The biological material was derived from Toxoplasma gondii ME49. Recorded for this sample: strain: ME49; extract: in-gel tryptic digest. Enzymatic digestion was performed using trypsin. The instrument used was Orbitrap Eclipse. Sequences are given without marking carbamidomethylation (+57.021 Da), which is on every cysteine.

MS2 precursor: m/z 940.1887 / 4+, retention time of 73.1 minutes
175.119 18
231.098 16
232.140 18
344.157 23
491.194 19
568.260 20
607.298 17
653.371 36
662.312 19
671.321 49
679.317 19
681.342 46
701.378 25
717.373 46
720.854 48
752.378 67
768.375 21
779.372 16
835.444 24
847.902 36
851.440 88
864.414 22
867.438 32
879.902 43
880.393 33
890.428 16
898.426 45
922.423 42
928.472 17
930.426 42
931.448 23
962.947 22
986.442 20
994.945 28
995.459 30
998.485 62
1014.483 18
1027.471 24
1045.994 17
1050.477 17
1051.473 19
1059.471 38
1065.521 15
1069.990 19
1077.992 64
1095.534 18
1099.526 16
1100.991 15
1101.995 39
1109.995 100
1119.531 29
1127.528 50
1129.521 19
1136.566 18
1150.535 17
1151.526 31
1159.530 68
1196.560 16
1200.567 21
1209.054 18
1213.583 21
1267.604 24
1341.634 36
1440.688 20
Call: AMLHDIAVM[+15.9949]TGGQVVTEETGGSLEDAHQM[+31.9898]PQMLGR (probable, 90%)
PTMs: oxidation on M9 and dioxidation on M29; Chemical formula: C154H253N45O56S4; Calculated mass: 3756.7216 Da; Precursor error: +1.1 ppm; Intensity explained: 56%; Backbone bonds with an ion: 21 of 34; Source protein: Heat shock protein HSP60 (HSP60, A0A125YNH2); Organism: Toxoplasma gondii; Neutral mass: 3756.726 Da
Labelled peaks:
  175.119 y1
  231.098 internal TE
  232.140 y2
  344.157 internal TGGQ
  568.260 b5
  607.298 b12++
  662.312 b13-H2O++
  671.321 b13++
  681.342 b6
  701.378 y6
  720.854 b14++
  752.378 b7
  779.372 y13++
  851.440 b8
  864.414 y7
  879.902 y16++
  930.426 y17++
  986.442 y18-NH3++
  994.945 y18++
  998.485 b9
  1050.477 y19-H2O++
  1059.471 y19++
  1099.526 b10
  1100.991 y20-H2O++
  1109.995 y20++
  1129.521 y9
  1150.535 y21-H2O++
  1159.530 y21++
  1200.567 y10
  1209.054 y22++
  1213.583 b12
  1341.634 b13
  1440.688 b14